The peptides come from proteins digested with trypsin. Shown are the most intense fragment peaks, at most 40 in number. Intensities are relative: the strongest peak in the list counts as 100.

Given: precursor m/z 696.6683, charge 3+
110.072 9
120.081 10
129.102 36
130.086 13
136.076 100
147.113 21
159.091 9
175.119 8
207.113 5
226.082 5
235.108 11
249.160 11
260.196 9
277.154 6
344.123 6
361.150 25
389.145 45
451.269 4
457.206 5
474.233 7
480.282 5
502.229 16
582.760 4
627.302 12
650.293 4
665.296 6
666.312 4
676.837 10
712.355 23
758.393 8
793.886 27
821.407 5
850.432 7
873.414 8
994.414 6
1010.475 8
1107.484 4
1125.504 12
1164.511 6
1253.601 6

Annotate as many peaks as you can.
136.076: imm(Y) | 389.145: b3 | 129.102: y1-H2O | 793.886: y13++ | 361.150: a3 | 712.355: y12++ | 147.113: y1 | 502.229: b4 | 130.086: y1-NH3 | 1125.504: y9 | 627.302: y10++ | 249.160: YL-CO internal | 235.108: YA internal | 120.081: imm(F) | 676.837: y11++ | 260.196: y2 | 110.072: imm(H) | 1010.475: y8 | 758.393: y6 | 873.414: y7 | 850.432: y14++ | 474.233: a4 | 1253.601: y10 | 665.296: b5 | 277.154: YL internal | 480.282: y4 | 226.082: b2 | 207.113: YA-CO internal | 1107.484: y9-H2O

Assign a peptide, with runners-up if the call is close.
(pyro)-QNYLYAVKDHDMFGYIK, probability 99%

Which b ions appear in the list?
b2, b3, b4 and b5.

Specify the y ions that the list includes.
y1, y2, y4, y6, y7, y8, y9, y10, y11, y12, y13 and y14.

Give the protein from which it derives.
NADH dehydrogenase [ubiquinone] 1 subunit C2 (Ndufc2, Q9CQ54), residues 79 to 95.